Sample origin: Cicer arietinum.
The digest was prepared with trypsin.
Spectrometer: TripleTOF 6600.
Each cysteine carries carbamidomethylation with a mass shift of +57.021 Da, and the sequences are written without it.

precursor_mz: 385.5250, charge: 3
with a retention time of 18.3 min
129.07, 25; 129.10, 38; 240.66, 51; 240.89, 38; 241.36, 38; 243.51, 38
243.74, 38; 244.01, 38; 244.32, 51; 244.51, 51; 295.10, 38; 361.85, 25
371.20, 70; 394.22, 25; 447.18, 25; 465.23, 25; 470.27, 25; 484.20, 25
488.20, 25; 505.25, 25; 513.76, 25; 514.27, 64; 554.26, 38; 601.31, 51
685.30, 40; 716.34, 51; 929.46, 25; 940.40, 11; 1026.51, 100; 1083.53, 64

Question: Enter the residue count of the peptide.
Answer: The peptide is 11 residues long.

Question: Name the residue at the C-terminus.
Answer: Lysine, written K.

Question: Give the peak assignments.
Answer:
371.20	y3 +SHK
470.27	y4 +V
601.31	y5 +M
716.34	y6 +D
929.46	y8 +NV
465.23	y8++
1026.51	y9 +P
513.76	y9++
1083.53	y10 +G
361.85	y10+++
129.07	b2 +AG
554.26	b6
685.30	b7 +M

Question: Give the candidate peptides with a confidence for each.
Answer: AGPNVDMVSHK
Match confidence: 0.99